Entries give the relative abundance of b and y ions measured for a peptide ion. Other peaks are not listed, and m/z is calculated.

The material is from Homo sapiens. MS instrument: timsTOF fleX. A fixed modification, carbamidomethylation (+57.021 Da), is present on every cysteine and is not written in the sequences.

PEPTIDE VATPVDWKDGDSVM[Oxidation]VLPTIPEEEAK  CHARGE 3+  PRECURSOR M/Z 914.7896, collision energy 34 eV
808.885|11 b15++
865.427|16 b16++
865.930|21 y16++
913.953|38 b17++
916.462|23 y8
1012.510|33 b9
1013.515|100 y9
1021.019|27 b19++
1080.530|15 y19++
1126.599|23 y10
1187.578|26 y21++
1372.703|22 y12

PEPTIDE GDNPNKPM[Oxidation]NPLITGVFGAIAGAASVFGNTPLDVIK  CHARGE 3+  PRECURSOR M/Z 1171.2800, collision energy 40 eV
785.477|23 y7
899.520|58 y8
920.457|30 b18++
956.541|16 y9
976.999|78 b19++
1012.517|93 b20++
1041.028|33 b21++
1103.609|100 y10
1112.065|78 b23++
1155.581|84 b24++
1264.710|69 y26++

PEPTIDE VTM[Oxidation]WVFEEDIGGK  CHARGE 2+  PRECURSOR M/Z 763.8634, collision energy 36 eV
894.420|48 y8
909.417|14 b7
993.489|100 y9
1038.460|23 b8
1153.487|30 b9
1179.568|28 y10